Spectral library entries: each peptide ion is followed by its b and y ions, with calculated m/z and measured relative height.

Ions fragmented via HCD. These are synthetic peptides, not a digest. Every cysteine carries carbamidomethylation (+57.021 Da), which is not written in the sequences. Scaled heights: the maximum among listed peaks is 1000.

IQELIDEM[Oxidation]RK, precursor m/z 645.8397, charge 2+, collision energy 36
147.1128, 37 "y1";
242.1499, 1000 "b2";
303.2139, 37 "y2";
347.6631, 25 "y5++";
371.1925, 741 "b3";
404.2051, 37 "y6++";
450.2493, 161 "y3";
460.7471, 37 "y7++";
484.2766, 148 "b4";
525.2684, 25 "y8++";
579.2919, 296 "y4";
589.2977, 49 "y9++";
694.3188, 494 "y5";
807.4029, 432 "y6";
920.4870, 309 "y7";
1049.5295, 506 "y8";
1177.5881, 37 "y9"

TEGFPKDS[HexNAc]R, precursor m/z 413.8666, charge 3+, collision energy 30
175.1190, 140 "y1";
231.0975, 1000 "b2";
288.1190, 800 "b3";
403.2061, 560 "y5++";
435.1874, 60 "b4";
465.2303, 500 "y2";
476.7404, 40 "y6++";
569.7724, 150 "y8++";
580.2573, 200 "y3";
708.3522, 160 "y4";
775.3621, 220 "b7";
805.4050, 790 "y5"

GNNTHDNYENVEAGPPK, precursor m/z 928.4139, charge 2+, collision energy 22
244.1656, 100 "y2";
341.2183, 990 "y3";
387.1623, 250 "b4";
398.2398, 930 "y4";
469.2769, 950 "y5";
524.2212, 680 "b5";
598.3195, 520 "y6";
639.2481, 650 "b6";
697.3879, 190 "y7";
735.3364, 1000 "y13++";
753.2911, 310 "b7";
785.8602, 530 "y14++";
811.4308, 380 "y8";
842.8817, 580 "y15++";
916.3544, 390 "b8";
940.4734, 450 "y9";
1045.3970, 390 "b9";
1103.5367, 310 "y10";
1159.4399, 120 "b10";
1217.5797, 480 "y11";
1258.5083, 240 "b11";
1332.6067, 730 "y12";
1387.5509, 580 "b12";
1458.5880, 360 "b13";
1469.6655, 300 "y13";
1515.6095, 620 "b14"

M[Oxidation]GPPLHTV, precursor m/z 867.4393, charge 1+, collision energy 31
205.0641, 50 "b2";
302.1169, 180 "b3";
356.1928, 430 "y3";
399.1697, 70 "b4";
512.2537, 240 "b5";
566.3297, 150 "y5";
649.3126, 370 "b6";
663.3824, 1000 "y6";
720.4039, 130 "y7";
750.3604, 100 "b7"

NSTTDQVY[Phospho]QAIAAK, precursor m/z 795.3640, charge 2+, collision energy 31
147.1128, 240 "y1";
202.0822, 410 "b2";
218.1499, 320 "y2";
289.1870, 840 "y3";
303.1299, 70 "b3";
402.2711, 230 "y4";
404.1776, 20 "b4";
473.3082, 250 "y5";
519.2045, 80 "b5";
536.2654, 100 "y9++";
593.7788, 40 "y10++";
601.3668, 180 "y6";
644.3027, 40 "y11++";
647.2631, 40 "b6";
694.8265, 70 "y12++";
746.3315, 80 "b7";
844.3964, 1000 "y7";
943.4648, 630 "y8";
989.3612, 30 "b8";
1071.5234, 100 "y9";
1117.4198, 30 "b9";
1186.5504, 500 "y10";
1188.4569, 40 "b10";
1287.5980, 500 "y11";
1388.6458, 150 "y12"

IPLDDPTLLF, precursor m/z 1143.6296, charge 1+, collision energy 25
211.1441, 30 "b2";
324.2282, 10 "b3";
439.2551, 60 "b4";
554.2820, 470 "b5";
590.3548, 450 "y5";
651.3348, 30 "b6";
705.3818, 60 "y6";
752.3825, 450 "b7";
820.4087, 20 "y7";
865.4666, 1000 "b8";
933.4928, 20 "y8";
978.5506, 900 "b9";
1030.5455, 170 "y9"

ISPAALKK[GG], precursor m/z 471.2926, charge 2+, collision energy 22
201.1234, 80 "b2";
371.2345, 1000 "y6++";
414.7505, 90 "y7++";
502.3347, 20 "y3";
573.3719, 30 "y4";
644.4090, 20 "y5";
741.4617, 160 "y6";
828.4938, 30 "y7"